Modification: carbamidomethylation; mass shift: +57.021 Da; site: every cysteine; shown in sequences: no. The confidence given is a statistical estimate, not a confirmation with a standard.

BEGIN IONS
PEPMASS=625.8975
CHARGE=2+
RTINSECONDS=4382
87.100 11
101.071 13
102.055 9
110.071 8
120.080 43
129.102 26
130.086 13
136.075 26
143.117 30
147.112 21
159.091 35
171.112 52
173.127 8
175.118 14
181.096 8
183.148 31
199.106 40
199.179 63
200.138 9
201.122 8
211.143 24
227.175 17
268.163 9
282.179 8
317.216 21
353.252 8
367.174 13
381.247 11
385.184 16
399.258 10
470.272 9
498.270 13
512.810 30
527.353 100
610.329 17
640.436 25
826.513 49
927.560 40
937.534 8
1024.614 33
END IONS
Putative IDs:
* ILPTWLPIGLK: almost certain
Monoisotopic mass: 1249.7798 Da
Mass error: +0.5 ppm
Share of listed intensity explained: 78%
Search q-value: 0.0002
Source protein: Uncharacterized protein (PTTT1_LOCUS11154, A0A8J9SYL6)
Organism: Phaeodactylum tricornutum
Interpreted peaks: 129.102 is y1-H2O, 130.086 is y1-NH3, 143.117 is int(IG-CO), 147.112 is y1, 159.091 is imm W, 171.112 is int(IG), 181.096 is int(PT-H2O), 183.148 is int(LP-CO), 199.106 is int(PT), 199.179 is a2, 211.143 is int(LP), 227.175 is b2, 268.163 is int(PIG), 317.216 is y3, 367.174 is int(PTW-H2O), 381.247 is int(LPIG), 385.184 is int(PTW), 498.270 is int(LPTW), 512.810 is y9++, 527.353 is y5, 640.436 is y6, 826.513 is y7, 927.560 is y8, 1024.614 is y9

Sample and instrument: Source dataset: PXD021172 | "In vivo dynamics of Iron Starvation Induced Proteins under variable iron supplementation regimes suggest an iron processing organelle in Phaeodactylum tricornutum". Taxon: Phaeodactylum tricornutum. Sample details: material: cells. Digestion of the proteins employed trypsin. The mass spectrometer used for acquisition was Q Exactive Plus.